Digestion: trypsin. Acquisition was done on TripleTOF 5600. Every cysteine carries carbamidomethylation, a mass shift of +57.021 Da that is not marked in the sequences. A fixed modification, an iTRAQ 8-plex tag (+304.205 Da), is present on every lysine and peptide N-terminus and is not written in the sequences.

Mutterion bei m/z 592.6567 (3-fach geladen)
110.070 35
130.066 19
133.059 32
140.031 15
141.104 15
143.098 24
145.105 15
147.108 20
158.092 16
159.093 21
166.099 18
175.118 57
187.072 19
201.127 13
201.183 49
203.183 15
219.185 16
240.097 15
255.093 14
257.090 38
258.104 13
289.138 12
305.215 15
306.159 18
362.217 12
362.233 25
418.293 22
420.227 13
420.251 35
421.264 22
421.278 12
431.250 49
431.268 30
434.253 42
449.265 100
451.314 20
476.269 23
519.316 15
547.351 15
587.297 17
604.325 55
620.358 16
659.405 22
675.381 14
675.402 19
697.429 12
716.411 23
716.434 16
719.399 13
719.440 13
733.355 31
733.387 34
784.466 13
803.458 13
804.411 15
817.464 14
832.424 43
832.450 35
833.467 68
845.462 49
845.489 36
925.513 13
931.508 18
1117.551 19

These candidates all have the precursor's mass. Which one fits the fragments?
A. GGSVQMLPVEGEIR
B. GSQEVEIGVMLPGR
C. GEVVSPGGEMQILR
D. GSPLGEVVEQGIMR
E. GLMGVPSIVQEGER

D, i.e. GSPLGEVVEQGIMR.

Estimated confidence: 99%
Explained peaks: {"y1-NH3": 158.09, "y1": 175.12, "y2-NH3": 289.14, "whole tag": 305.22, "y2": 306.16, "b1": 362.23, "a2": 421.28, "b2-H2O": 431.25, "b2": 449.27, "y4": 476.27, "y5-NH3": 587.30, "y5": 604.33, "b4": 659.41, "b5": 716.43, "y6": 733.36, "y7": 832.42, "b6": 845.46, "y8": 931.51, "y10": 1117.55}